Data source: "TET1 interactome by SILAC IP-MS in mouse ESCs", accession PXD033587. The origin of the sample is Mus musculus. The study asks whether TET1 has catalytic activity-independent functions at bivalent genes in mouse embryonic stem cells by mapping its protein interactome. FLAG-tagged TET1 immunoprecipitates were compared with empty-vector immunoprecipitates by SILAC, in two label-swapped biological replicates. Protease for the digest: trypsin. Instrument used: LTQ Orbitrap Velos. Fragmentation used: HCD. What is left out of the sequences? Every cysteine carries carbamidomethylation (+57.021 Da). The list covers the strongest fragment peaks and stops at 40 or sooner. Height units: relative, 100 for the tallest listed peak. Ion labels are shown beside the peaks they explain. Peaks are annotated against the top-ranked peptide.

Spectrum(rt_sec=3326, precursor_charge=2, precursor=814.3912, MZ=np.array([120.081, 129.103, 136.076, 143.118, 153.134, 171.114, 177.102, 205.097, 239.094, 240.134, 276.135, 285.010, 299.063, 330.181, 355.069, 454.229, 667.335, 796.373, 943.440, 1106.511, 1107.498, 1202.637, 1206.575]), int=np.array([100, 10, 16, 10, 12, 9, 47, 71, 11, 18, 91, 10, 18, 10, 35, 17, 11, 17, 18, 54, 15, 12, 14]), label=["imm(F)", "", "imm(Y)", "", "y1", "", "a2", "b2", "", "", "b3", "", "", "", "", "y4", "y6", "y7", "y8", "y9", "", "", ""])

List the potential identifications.
GFAFVYFENVDDAK[Label:13C(6)] (0.99)

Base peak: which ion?
At m/z 120.081 the ion is imm(F), which denotes the immonium ion of phenylalanine.

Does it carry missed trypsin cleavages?
None were missed.